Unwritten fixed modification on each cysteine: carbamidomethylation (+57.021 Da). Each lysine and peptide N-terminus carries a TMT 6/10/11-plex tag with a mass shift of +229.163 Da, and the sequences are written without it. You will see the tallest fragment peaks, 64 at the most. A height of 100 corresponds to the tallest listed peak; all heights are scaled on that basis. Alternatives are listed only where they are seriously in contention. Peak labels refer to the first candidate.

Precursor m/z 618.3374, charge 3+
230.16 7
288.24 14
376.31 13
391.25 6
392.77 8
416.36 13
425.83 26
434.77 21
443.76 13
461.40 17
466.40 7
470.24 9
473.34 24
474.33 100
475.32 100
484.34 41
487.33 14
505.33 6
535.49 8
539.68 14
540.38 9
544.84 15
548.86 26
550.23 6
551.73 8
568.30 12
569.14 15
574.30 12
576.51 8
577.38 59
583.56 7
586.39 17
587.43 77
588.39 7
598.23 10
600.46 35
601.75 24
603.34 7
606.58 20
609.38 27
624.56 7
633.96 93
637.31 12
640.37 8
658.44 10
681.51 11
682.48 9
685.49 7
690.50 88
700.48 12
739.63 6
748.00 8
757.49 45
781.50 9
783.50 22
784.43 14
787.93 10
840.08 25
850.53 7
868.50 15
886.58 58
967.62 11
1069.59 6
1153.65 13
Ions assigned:
288.24: y2 +LR
474.33: y4 +N[Deamidated]A
587.43: y5 +L
700.48: y6 +L
757.49: y7 +G
886.58: y8 +E
443.76: y8(2+)
473.34: b2 +DQ
781.50: b5 +PPN
391.25: b5(2+)
868.50: b6 +S
484.34: b7(2+) +V
548.86: b8(2+) +E
1153.65: b9 +G
577.38: b9(2+)
633.96: b10(2+) +L
690.50: b11(2+) +L
748.00: b12(2+) +N[Deamidated]
783.50: b13(2+) +A
840.08: b14(2+) +L
850.53: b6-H2O
475.32: b7-H2O(2+)
568.30: b9-H2O(2+)
681.51: b11-H2O(2+)
434.77: y8-H2O(2+) or b6(2+)
967.62: b7 or y9-H2O
588.39: y5+i
Leading candidate: DQPPNSVEGLLN[Deamidated]ALR, probability 0.98
Modifications: deamidation on N12
Formula: C77[13C]4H134N21[15N]O27
Monoisotopic mass: 1851.9893 Da
Error: +0.6 ppm
Intensity explained: 67%
Backbone bonds with an ion: 11 of 14
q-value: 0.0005
Protein: CYFIP-related Rac1 interactor B (CYRIB, Q9NUQ9)
Organism: Homo sapiens

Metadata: The biological source of the sample is Homo sapiens. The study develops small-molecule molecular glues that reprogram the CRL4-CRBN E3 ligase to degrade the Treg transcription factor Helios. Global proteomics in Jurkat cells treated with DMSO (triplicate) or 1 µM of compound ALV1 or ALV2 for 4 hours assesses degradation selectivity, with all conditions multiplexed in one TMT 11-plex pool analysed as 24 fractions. Experimental condition: run type: fraction series; strain: Jurkat; material: cells; health: T-cell acute lymphoblastic leukemia cell line; time: 4 hours; tmt channels: vehicle (DMSO) x3, ALV1 1 µM, ALV2 1 µM; fraction: 15. The digesting enzyme was trypsin. Note that the data were acquired on Orbitrap Fusion Lumos with CID fragmentation. Fragment m/z values are accurate only to about 0.5.